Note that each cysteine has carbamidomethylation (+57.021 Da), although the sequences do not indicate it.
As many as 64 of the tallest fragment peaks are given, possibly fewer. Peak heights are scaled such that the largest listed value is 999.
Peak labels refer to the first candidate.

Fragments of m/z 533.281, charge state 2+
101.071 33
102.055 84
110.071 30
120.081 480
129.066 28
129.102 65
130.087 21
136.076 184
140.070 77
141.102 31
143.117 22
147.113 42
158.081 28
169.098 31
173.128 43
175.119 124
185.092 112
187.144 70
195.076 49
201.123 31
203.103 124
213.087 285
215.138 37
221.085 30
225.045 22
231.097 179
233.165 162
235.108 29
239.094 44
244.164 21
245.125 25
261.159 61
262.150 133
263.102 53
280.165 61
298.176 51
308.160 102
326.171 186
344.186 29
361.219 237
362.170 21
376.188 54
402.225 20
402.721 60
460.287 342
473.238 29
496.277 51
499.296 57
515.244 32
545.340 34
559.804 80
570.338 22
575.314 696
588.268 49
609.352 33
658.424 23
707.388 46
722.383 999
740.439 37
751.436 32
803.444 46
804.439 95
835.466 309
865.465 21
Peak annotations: 175.119 [y1], 262.150 [y2], 361.219 [y3], 460.287 [y4], 575.314 [y5], 722.383 [y6], 835.466 [y7], 231.097 [b2], 245.125 [y2-NH3], 213.087 [b2-H2O], 326.171 [b3-H2O], 473.238 [b4-H2O], 588.268 [b5-H2O], 102.055 [a1], 203.103 [a2], 187.144 [internal TI-CO], 215.138 [internal TI], 233.165 [internal IF-CO], 235.108 [internal FD-CO], 261.159 [internal IF], 263.102 [internal FD], 362.170 [internal FDV], 376.188 [internal IFD], 120.081 [imm. F]
Shortlist:
#1 ETIFDVVSR (confident)
Molecular formula: C47H76N12O16
Calculated mass: 1064.5502 Da
Backbone bonds with an ion: 7 of 8
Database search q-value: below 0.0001
Neutral mass: 1064.547 Da

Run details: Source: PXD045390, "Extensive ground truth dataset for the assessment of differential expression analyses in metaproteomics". The digestion used trypsin. Acquisition details: instrument Orbitrap Exploris 480, fragmentation HCD.